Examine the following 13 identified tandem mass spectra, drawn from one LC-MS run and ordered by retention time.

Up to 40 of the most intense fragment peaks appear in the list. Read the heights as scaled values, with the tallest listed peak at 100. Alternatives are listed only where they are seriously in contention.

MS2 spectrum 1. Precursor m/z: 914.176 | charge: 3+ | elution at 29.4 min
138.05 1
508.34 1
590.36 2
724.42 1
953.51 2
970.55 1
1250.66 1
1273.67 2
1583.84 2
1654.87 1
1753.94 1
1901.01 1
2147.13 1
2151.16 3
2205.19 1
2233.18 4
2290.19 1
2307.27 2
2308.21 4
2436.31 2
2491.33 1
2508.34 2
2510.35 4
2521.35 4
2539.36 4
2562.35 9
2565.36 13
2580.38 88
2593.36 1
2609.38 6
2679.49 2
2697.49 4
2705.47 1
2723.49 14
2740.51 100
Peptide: [TMTpro]-ERPHEGTRPVHAVFVSEGK[TMTpro]
Confidence in the match: 0.90
Molecular formula: C109[13C]14H196N32[15N]4O34
Intensity explained: 43%
Backbone bonds with an ion: 7 of 18
Measured neutral mass: 2739.506 Da
Fragment assignments:
138.05 1 n/a
508.34 1 y2+
590.36 2 b2+
724.42 1 y4+
953.51 2 b5+
970.55 1 y6+
1250.66 1 b8-NH3+
1273.67 2 n/a
1583.84 2 b11-NH3+
1654.87 1 b12-NH3+
1753.94 1 b13-NH3+
1901.01 1 b14-NH3+
2147.13 1 n/a
2151.16 3 y17+
2205.19 1 a17+
2233.18 4 b17+
2290.19 1 b18+
2307.27 2 y18+
2308.21 4 n/a
2436.31 2 n/a
2491.33 1 n/a
2508.34 2 n/a
2510.35 4 n/a
2521.35 4 n/a
2539.36 4 n/a
2562.35 9 n/a
2565.36 13 n/a
2580.38 88 n/a
2593.36 1 n/a
2609.38 6 n/a
2679.49 2 n/a
2697.49 4 n/a
2705.47 1 n/a
2723.49 14 n/a
2740.51 100 precursor+

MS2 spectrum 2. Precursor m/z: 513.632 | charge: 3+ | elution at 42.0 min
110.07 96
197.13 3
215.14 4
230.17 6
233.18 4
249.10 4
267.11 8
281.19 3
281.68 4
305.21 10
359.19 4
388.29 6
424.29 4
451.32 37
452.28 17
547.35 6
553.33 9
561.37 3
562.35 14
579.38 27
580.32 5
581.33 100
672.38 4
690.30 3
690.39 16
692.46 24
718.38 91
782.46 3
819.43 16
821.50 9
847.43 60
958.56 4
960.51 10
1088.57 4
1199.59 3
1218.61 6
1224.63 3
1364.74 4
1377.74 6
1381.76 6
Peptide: [TMTpro]-FEHELQK[TMTpro]
Confidence in the match: 0.99
Molecular formula: C58[13C]14H113N13[15N]4O19
Intensity explained: 88%
Backbone bonds with an ion: 6 of 6
Measured neutral mass: 1537.874 Da
Fragment assignments:
110.07 96 immonium H
197.13 3 n/a
215.14 4 n/a
230.17 6 n/a
233.18 4 n/a
249.10 4 int(EH-H2O)
267.11 8 int(EH)
281.19 3 n/a
281.68 4 y2-NH3++
305.21 10 cleaved tag
359.19 4 n/a
388.29 6 n/a
424.29 4 a1+
451.32 37 y1+
452.28 17 b1+
547.35 6 n/a
553.33 9 a2+
561.37 3 y2-H2O+
562.35 14 y2-NH3+
579.38 27 y2+
580.32 5 n/a
581.33 100 b2+
672.38 4 n/a
690.30 3 n/a
690.39 16 a3+
692.46 24 y3+
718.38 91 b3+
782.46 3 n/a
819.43 16 a4+
821.50 9 y4+
847.43 60 b4+
958.56 4 y5+
960.51 10 b5+
1088.57 4 b6+
1199.59 3 n/a
1218.61 6 n/a
1224.63 3 n/a
1364.74 4 n/a
1377.74 6 n/a
1381.76 6 n/a

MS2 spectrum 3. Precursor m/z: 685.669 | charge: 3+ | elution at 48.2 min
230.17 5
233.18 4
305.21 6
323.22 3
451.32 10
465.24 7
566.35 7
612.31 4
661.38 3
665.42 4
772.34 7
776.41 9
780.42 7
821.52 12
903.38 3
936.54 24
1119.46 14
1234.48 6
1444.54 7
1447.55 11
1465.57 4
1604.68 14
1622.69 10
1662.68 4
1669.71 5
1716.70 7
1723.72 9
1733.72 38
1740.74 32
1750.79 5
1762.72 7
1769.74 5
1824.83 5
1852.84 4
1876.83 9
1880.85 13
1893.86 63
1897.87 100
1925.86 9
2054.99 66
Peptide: [TMTpro]-C[Carbamidomethyl]FC[Carbamidomethyl]MTDDRVDK[TMTpro]
Confidence in the match: 0.99
Molecular formula: C73[13C]14H141N19[15N]4O27S3
Intensity explained: 32%
Backbone bonds with an ion: 9 of 10
Measured neutral mass: 2053.985 Da
Fragment assignments:
230.17 5 n/a
233.18 4 n/a
305.21 6 cleaved tag
323.22 3 n/a
451.32 10 y1+
465.24 7 b1+
566.35 7 y2+
612.31 4 b2+
661.38 3 n/a
665.42 4 y3+
772.34 7 b3+
776.41 9 n/a
780.42 7 n/a
821.52 12 y4+
903.38 3 b4+
936.54 24 y5+
1119.46 14 b6+
1234.48 6 b7+
1444.54 7 n/a
1447.55 11 n/a
1465.57 4 n/a
1604.68 14 b10+
1622.69 10 n/a
1662.68 4 n/a
1669.71 5 n/a
1716.70 7 n/a
1723.72 9 n/a
1733.72 38 n/a
1740.74 32 n/a
1750.79 5 n/a
1762.72 7 n/a
1769.74 5 n/a
1824.83 5 n/a
1852.84 4 n/a
1876.83 9 n/a
1880.85 13 n/a
1893.86 63 n/a
1897.87 100 n/a
1925.86 9 n/a
2054.99 66 precursor+

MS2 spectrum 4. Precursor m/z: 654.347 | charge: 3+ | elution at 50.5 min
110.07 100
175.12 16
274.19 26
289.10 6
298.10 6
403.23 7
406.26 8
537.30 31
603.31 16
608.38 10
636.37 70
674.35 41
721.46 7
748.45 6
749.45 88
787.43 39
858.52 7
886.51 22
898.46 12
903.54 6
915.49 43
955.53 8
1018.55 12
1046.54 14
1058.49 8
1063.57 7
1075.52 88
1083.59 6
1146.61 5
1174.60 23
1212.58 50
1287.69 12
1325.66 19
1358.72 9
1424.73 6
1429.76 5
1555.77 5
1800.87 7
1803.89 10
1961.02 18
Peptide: [TMTpro]-TMVLHC[Carbamidomethyl]QLAAEEVR
Confidence in the match: 0.99
Molecular formula: C77[13C]7H142N22[15N]2O25S2
Intensity explained: 94%
Backbone bonds with an ion: 13 of 13
Measured neutral mass: 1960.019 Da
Fragment assignments:
110.07 100 immonium H
175.12 16 y1+
274.19 26 y2+
289.10 6 int(C[Carbamidomethyl]Q)
298.10 6 int(HC[Carbamidomethyl])
403.23 7 y3+
406.26 8 b1+
537.30 31 b2+
603.31 16 y5+
608.38 10 a3+
636.37 70 b3+
674.35 41 y6+
721.46 7 a4+
748.45 6 n/a
749.45 88 b4+
787.43 39 y7+
858.52 7 a5+
886.51 22 b5+
898.46 12 y8-NH3+
903.54 6 n/a
915.49 43 y8+
955.53 8 n/a
1018.55 12 a6+
1046.54 14 b6+
1058.49 8 y9-NH3+
1063.57 7 n/a
1075.52 88 y9+
1083.59 6 n/a
1146.61 5 a7+
1174.60 23 b7+
1212.58 50 y10+
1287.69 12 b8+
1325.66 19 y11+
1358.72 9 b9+
1424.73 6 y12+
1429.76 5 b10+
1555.77 5 y13+
1800.87 7 n/a
1803.89 10 n/a
1961.02 18 precursor+

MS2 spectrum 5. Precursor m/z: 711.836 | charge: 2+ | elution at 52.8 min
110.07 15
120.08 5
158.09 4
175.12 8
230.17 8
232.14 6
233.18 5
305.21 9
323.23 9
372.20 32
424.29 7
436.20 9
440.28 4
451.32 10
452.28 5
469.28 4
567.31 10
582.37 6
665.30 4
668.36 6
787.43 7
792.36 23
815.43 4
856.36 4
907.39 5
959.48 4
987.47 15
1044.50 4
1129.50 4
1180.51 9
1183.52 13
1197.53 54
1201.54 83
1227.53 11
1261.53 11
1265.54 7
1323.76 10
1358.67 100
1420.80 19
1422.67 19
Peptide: [TMTpro]-FDTFGDGM[Oxidation]GR
Confidence in the match: 0.99
Molecular formula: C55[13C]7H92N14[15N]2O20S
Intensity explained: 33%
Backbone bonds with an ion: 8 of 9
Measured neutral mass: 1421.657 Da
Fragment assignments:
110.07 15 n/a
120.08 5 immonium F
158.09 4 y1-NH3+
175.12 8 y1+
230.17 8 n/a
232.14 6 y2+
233.18 5 n/a
305.21 9 cleaved tag
323.23 9 n/a
372.20 32 y4-CH4SO+
424.29 7 a1+
436.20 9 y4+
440.28 4 n/a
451.32 10 n/a
452.28 5 b1+
469.28 4 n/a
567.31 10 b2+
582.37 6 n/a
665.30 4 n/a
668.36 6 b3+
787.43 7 a4+
792.36 23 y8-CH4SO+
815.43 4 b4+
856.36 4 y8+
907.39 5 y9-CH4SO+
959.48 4 a6+
987.47 15 b6+
1044.50 4 b7+
1129.50 4 n/a
1180.51 9 n/a
1183.52 13 n/a
1197.53 54 n/a
1201.54 83 n/a
1227.53 11 n/a
1261.53 11 n/a
1265.54 7 n/a
1323.76 10 n/a
1358.67 100 n/a
1420.80 19 n/a
1422.67 19 precursor+

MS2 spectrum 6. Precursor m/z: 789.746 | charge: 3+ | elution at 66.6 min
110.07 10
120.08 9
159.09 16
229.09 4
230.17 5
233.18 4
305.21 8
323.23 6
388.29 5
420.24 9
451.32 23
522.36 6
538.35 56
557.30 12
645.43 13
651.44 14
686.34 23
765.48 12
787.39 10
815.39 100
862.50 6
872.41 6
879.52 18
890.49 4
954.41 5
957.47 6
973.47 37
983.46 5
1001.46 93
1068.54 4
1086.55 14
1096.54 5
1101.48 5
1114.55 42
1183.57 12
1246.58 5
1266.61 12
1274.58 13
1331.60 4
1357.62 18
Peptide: [TMTpro]-DHEEWIC[Carbamidomethyl]TINNISK[TMTpro]
Confidence in the match: 0.99
Molecular formula: C91[13C]14H165N23[15N]4O32S
Intensity explained: 84%
Backbone bonds with an ion: 12 of 13
Measured neutral mass: 2366.216 Da
Fragment assignments:
110.07 10 immonium H
120.08 9 n/a
159.09 16 immonium W
229.09 4 int(NN)
230.17 5 n/a
233.18 4 n/a
305.21 8 cleaved tag
323.23 6 n/a
388.29 5 n/a
420.24 9 b1+
451.32 23 y1+
522.36 6 n/a
538.35 56 y2+
557.30 12 b2+
645.43 13 n/a
651.44 14 y3+
686.34 23 b3+
765.48 12 y4+
787.39 10 a4+
815.39 100 b4+
862.50 6 y5-NH3+
872.41 6 n/a
879.52 18 y5+
890.49 4 n/a
954.41 5 n/a
957.47 6 n/a
973.47 37 a5+
983.46 5 b5-H2O+
1001.46 93 b5+
1068.54 4 n/a
1086.55 14 a6+
1096.54 5 b6-H2O+
1101.48 5 n/a
1114.55 42 b6+
1183.57 12 n/a
1246.58 5 a7+
1266.61 12 n/a
1274.58 13 b7+
1331.60 4 n/a
1357.62 18 b8-H2O+

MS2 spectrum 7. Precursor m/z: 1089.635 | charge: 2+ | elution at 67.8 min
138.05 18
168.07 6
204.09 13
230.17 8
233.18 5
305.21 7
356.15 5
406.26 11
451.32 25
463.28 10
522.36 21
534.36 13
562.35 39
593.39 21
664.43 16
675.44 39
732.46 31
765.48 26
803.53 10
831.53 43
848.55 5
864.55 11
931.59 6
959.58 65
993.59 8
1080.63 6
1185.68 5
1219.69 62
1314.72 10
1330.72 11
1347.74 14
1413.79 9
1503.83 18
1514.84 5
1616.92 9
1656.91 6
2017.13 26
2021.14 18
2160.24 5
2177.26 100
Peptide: [TMTpro]-TGVIGVQPEEVTAAAK[TMTpro]
Confidence in the match: 0.99
Molecular formula: C84[13C]14H166N20[15N]4O30
Intensity explained: 73%
Backbone bonds with an ion: 14 of 15
Measured neutral mass: 2177.255 Da
Fragment assignments:
138.05 18 n/a
168.07 6 n/a
204.09 13 n/a
230.17 8 n/a
233.18 5 n/a
305.21 7 cleaved tag
356.15 5 int(PEE)
406.26 11 b1+
451.32 25 y1+
463.28 10 b2+
522.36 21 y2+
534.36 13 a3+
562.35 39 b3+
593.39 21 y3+
664.43 16 y4+
675.44 39 b4+
732.46 31 b5+
765.48 26 y5+
803.53 10 a6+
831.53 43 b6+
848.55 5 n/a
864.55 11 y6+
931.59 6 a7+
959.58 65 b7+
993.59 8 y7+
1080.63 6 precursor-H2O++
1185.68 5 b9+
1219.69 62 y9+
1314.72 10 b10+
1330.72 11 y10-NH3+
1347.74 14 y10+
1413.79 9 b11+
1503.83 18 y12+
1514.84 5 b12+
1616.92 9 y13+
1656.91 6 b14+
2017.13 26 n/a
2021.14 18 n/a
2160.24 5 n/a
2177.26 100 n/a

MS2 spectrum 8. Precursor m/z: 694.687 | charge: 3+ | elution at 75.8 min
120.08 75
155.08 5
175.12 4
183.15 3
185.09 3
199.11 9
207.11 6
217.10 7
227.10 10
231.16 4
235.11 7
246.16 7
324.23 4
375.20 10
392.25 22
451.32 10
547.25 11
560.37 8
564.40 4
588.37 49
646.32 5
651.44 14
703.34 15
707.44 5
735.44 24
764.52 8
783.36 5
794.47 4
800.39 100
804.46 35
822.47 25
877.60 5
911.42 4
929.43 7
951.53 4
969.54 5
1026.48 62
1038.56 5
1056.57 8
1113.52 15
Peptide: [TMTpro]-SPVFSFSPEPGVGDEAR
Confidence in the match: 0.99
Molecular formula: C87[13C]7H141N21[15N]2O30
Intensity explained: 91%
Backbone bonds with an ion: 14 of 16
Measured neutral mass: 2081.039 Da
Fragment assignments:
120.08 75 immonium F
155.08 5 int(PG)
175.12 4 y1+
183.15 3 n/a
185.09 3 int(SP)
199.11 9 int(PE-CO)
207.11 6 int(FS-CO)
217.10 7 int(FS-H2O)
227.10 10 int(PE)
231.16 4 n/a
235.11 7 int(FS)
246.16 7 y2+
324.23 4 n/a
375.20 10 y3+
392.25 22 b1+
451.32 10 n/a
547.25 11 y5+
560.37 8 a3+
564.40 4 n/a
588.37 49 b3+
646.32 5 y6+
651.44 14 n/a
703.34 15 y7+
707.44 5 a4+
735.44 24 b4+
764.52 8 n/a
783.36 5 y8-NH3+
794.47 4 a5+
800.39 100 y8+
804.46 35 b5-H2O+
822.47 25 b5+
877.60 5 n/a
911.42 4 y9-H2O+
929.43 7 y9+
951.53 4 b6-H2O+
969.54 5 b6+
1026.48 62 y10+
1038.56 5 b7-H2O+
1056.57 8 b7+
1113.52 15 y11+

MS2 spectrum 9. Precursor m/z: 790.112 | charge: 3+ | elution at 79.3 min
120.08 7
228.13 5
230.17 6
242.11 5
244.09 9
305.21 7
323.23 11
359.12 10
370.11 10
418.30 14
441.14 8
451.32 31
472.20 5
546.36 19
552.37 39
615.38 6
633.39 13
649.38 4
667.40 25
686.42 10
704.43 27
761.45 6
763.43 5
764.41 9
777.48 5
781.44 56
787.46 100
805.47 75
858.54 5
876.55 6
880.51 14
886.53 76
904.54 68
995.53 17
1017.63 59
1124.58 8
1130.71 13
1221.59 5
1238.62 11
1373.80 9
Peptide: [TMTpro]-IQSATVLLNEDVNDTK[TMTpro]
Confidence in the match: 0.99
Molecular formula: C90[13C]14H176N22[15N]4O35
Intensity explained: 93%
Backbone bonds with an ion: 15 of 15
Measured neutral mass: 2367.314 Da
Fragment assignments:
120.08 7 n/a
228.13 5 int(LN)
230.17 6 n/a
242.11 5 n/a
244.09 9 int(NE)
305.21 7 cleaved tag
323.23 11 n/a
359.12 10 int(NED)
370.11 10 n/a
418.30 14 b1+
441.14 8 n/a
451.32 31 y1+
472.20 5 int(LNED)
546.36 19 b2+
552.37 39 y2+
615.38 6 b3-H2O+
633.39 13 b3+
649.38 4 y3-H2O+
667.40 25 y3+
686.42 10 b4-H2O+
704.43 27 b4+
761.45 6 n/a
763.43 5 y4-H2O+
764.41 9 y4-NH3+
777.48 5 a5+
781.44 56 y4+
787.46 100 b5-H2O+
805.47 75 b5+
858.54 5 n/a
876.55 6 a6+
880.51 14 y5+
886.53 76 b6-H2O+
904.54 68 b6+
995.53 17 y6+
1017.63 59 b7+
1124.58 8 y7+
1130.71 13 b8+
1221.59 5 y8-NH3+
1238.62 11 y8+
1373.80 9 b10+

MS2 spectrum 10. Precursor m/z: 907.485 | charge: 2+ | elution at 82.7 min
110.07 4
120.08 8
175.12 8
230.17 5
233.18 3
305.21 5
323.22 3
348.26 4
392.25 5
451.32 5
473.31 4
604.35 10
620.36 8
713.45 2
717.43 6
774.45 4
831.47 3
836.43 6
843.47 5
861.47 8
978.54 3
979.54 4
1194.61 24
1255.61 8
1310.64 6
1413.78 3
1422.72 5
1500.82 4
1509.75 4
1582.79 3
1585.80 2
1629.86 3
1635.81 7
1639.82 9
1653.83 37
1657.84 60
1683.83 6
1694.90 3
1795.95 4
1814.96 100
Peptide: [TMTpro]-SIDSEFSNAIASIR
Confidence in the match: 0.90
Molecular formula: C72[13C]7H129N19[15N]2O27
Intensity explained: 20%
Backbone bonds with an ion: 6 of 13
Measured neutral mass: 1812.955 Da
Fragment assignments:
110.07 4 n/a
120.08 8 immonium F
175.12 8 y1+
230.17 5 n/a
233.18 3 n/a
305.21 5 cleaved tag
323.22 3 n/a
348.26 4 n/a
392.25 5 b1+
451.32 5 n/a
473.31 4 n/a
604.35 10 n/a
620.36 8 b3+
713.45 2 n/a
717.43 6 n/a
774.45 4 n/a
831.47 3 y8+
836.43 6 b5+
843.47 5 n/a
861.47 8 n/a
978.54 3 y9+
979.54 4 n/a
1194.61 24 y11+
1255.61 8 b9+
1310.64 6 n/a
1413.78 3 n/a
1422.72 5 y13+
1500.82 4 n/a
1509.75 4 n/a
1582.79 3 n/a
1585.80 2 n/a
1629.86 3 n/a
1635.81 7 n/a
1639.82 9 n/a
1653.83 37 n/a
1657.84 60 n/a
1683.83 6 n/a
1694.90 3 n/a
1795.95 4 n/a
1814.96 100 n/a

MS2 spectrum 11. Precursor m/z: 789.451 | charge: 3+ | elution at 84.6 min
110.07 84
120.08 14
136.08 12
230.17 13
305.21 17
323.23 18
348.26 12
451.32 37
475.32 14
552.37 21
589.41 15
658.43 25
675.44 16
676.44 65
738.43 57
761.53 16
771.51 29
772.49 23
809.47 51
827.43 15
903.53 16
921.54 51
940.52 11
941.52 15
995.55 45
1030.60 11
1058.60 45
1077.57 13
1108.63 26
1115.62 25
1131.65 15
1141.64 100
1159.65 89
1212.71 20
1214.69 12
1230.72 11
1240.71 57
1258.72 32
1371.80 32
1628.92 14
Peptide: [TMTpro]-ALLSTMHTVLWAGETK[TMTpro]
Confidence in the match: 0.99
Molecular formula: C95[13C]14H178N22[15N]4O29S
Intensity explained: 71%
Backbone bonds with an ion: 9 of 15
Measured neutral mass: 2365.331 Da
Fragment assignments:
110.07 84 immonium H
120.08 14 n/a
136.08 12 n/a
230.17 13 n/a
305.21 17 cleaved tag
323.23 18 n/a
348.26 12 a1+
451.32 37 y1+
475.32 14 n/a
552.37 21 y2+
589.41 15 n/a
658.43 25 n/a
675.44 16 n/a
676.44 65 n/a
738.43 57 y4+
761.53 16 n/a
771.51 29 n/a
772.49 23 b5-H2O+
809.47 51 y5+
827.43 15 n/a
903.53 16 b6-H2O+
921.54 51 b6+
940.52 11 n/a
941.52 15 n/a
995.55 45 y6+
1030.60 11 a7+
1058.60 45 b7+
1077.57 13 n/a
1108.63 26 y7+
1115.62 25 n/a
1131.65 15 a8+
1141.64 100 b8-H2O+
1159.65 89 b8+
1212.71 20 n/a
1214.69 12 n/a
1230.72 11 a9+
1240.71 57 b9-H2O+
1258.72 32 b9+
1371.80 32 b10+
1628.92 14 b12+

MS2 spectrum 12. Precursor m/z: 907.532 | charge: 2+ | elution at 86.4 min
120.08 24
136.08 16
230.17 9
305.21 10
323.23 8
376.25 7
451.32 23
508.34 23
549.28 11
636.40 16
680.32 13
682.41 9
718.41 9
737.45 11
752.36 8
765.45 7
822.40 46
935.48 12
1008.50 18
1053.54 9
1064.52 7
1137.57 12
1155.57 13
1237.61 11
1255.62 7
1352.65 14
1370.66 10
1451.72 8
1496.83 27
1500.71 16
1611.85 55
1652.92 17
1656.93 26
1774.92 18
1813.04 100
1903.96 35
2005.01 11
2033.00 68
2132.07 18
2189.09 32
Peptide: [TMTpro]-AFELAEGDLLK[TMTpro]
Confidence in the match: 0.85
Molecular formula: C71[13C]14H138N14[15N]4O24
Intensity explained: 12%
Backbone bonds with an ion: 4 of 10
Measured neutral mass: 1813.049 Da
Fragment assignments:
120.08 24 immonium F
136.08 16 n/a
230.17 9 n/a
305.21 10 cleaved tag
323.23 8 n/a
376.25 7 b1+
451.32 23 y1+
508.34 23 n/a
549.28 11 n/a
636.40 16 n/a
680.32 13 n/a
682.41 9 n/a
718.41 9 n/a
737.45 11 a4+
752.36 8 n/a
765.45 7 b4+
822.40 46 n/a
935.48 12 n/a
1008.50 18 n/a
1053.54 9 n/a
1064.52 7 n/a
1137.57 12 b8+
1155.57 13 n/a
1237.61 11 n/a
1255.62 7 n/a
1352.65 14 n/a
1370.66 10 n/a
1451.72 8 n/a
1496.83 27 n/a
1500.71 16 n/a
1611.85 55 n/a
1652.92 17 n/a
1656.93 26 n/a
1774.92 18 n/a
1813.04 100 n/a
1903.96 35 n/a
2005.01 11 n/a
2033.00 68 n/a
2132.07 18 n/a
2189.09 32 n/a

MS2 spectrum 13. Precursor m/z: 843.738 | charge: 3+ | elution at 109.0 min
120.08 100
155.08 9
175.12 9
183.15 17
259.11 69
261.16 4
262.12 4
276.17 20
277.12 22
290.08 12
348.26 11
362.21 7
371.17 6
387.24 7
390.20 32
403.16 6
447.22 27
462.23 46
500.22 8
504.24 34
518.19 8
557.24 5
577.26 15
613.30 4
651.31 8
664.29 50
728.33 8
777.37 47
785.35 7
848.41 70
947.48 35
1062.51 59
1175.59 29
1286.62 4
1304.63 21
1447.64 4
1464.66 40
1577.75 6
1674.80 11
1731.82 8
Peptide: [Acetyl]-SFLGGFFGPIC[Carbamidomethyl]EIDVALSDGETR
Confidence in the match: 0.99
Molecular formula: C113H169N27O37S
Intensity explained: 95%
Backbone bonds with an ion: 20 of 22
Measured neutral mass: 2528.192 Da
Fragment assignments:
120.08 100 immonium F
155.08 9 int(GP)
175.12 9 y1+
183.15 17 n/a
259.11 69 b2-H2O+
261.16 4 int(FL)
262.12 4 int(GGF)
276.17 20 y2+
277.12 22 b2+
290.08 12 int(C[Carbamidomethyl]E)
348.26 11 n/a
362.21 7 a3+
371.17 6 int(PIC[Carbamidomethyl])
387.24 7 n/a
390.20 32 b3+
403.16 6 int(IC[Carbamidomethyl]E)
447.22 27 b4+
462.23 46 y4+
500.22 8 int(PIC[Carbamidomethyl]E)
504.24 34 b5+
518.19 8 int(C[Carbamidomethyl]EID)
557.24 5 n/a
577.26 15 y5+
613.30 4 int(PIC[Carbamidomethyl]EI)
651.31 8 b6+
664.29 50 y6+
728.33 8 int(PIC[Carbamidomethyl]EID)
777.37 47 y7+
785.35 7 n/a
848.41 70 y8+
947.48 35 y9+
1062.51 59 y10+
1175.59 29 y11+
1286.62 4 y12-H2O+
1304.63 21 y12+
1447.64 4 y13-NH3+
1464.66 40 y13+
1577.75 6 y14+
1674.80 11 y15+
1731.82 8 y16+

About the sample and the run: The sample comes from Rattus norvegicus. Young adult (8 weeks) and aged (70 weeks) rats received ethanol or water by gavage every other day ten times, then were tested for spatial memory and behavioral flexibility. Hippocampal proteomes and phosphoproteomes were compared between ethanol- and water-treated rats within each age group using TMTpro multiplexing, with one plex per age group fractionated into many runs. Conditions of this sample: material: hippocampus; time: aged (70 weeks old at start); tmt mix: ethanol gavage and water gavage rats; fraction: 1. Digested with trypsin. MS used: Q Exactive HF.